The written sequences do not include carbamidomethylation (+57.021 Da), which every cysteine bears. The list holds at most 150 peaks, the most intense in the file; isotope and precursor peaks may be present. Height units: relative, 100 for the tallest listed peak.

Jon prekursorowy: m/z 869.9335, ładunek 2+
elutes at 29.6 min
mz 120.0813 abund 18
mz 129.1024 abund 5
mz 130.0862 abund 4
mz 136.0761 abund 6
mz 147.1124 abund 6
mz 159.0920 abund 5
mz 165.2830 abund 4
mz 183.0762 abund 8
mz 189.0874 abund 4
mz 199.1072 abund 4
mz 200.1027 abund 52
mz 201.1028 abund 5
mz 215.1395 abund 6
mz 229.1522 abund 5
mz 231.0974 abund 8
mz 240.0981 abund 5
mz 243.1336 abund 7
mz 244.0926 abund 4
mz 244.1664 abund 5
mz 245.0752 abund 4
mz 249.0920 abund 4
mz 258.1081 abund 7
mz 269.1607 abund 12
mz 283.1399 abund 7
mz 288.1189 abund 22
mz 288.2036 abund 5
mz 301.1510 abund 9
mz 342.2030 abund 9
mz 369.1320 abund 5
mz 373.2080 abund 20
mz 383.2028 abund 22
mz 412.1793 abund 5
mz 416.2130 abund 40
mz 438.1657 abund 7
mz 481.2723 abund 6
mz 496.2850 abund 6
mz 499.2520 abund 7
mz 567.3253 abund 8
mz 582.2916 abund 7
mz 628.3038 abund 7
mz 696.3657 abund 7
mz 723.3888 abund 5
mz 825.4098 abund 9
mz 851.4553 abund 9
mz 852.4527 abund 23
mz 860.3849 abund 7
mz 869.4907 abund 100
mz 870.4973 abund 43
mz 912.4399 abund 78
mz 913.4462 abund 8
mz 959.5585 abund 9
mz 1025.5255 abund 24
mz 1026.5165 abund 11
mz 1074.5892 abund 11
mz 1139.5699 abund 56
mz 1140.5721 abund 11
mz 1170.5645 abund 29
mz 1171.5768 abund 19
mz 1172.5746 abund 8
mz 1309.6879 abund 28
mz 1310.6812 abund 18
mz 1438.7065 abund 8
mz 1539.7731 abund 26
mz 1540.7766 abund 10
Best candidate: AQTEGINISEEALNHL
Reliability: confident, 99%
Calculated monoisotopic mass: 1737.8533 Da
Share of listed intensity explained: 48%
Backbone bonds with an ion: 12 of 15
Organism: Homo sapiens
Residues the ladder does not order: A1-Q2, G5-I6, H15-L16
Assignments:
m/z 269.16: y2
m/z 383.20: y3
m/z 496.29: y4
m/z 567.33: y5
m/z 696.37: y6
m/z 825.41: y7
m/z 912.44: y8
m/z 1025.53: y9
m/z 1139.57: y10
m/z 1309.69: y12
m/z 1438.71: y13
m/z 1539.77: y14
m/z 200.10: b2
m/z 301.15: b3
m/z 183.08: b2-17
m/z 283.14: b3-18
m/z 412.18: b4-18
m/z 582.29: b6-18
m/z 231.10: int(TE)
m/z 288.12: int(TEG)
m/z 913.45: y8+i
m/z 1140.57: y10+i
m/z 1310.68: y12+i
m/z 1540.78: y14+i

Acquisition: The sample was sourced from Homo sapiens. The sample: run type: fraction series; strain: Hep3B; material: cells; health: hepatocellular carcinoma; method: Q Exactive, data-dependent LC-MS/MS; fraction: fraction 24. The fragmentation method was HCD.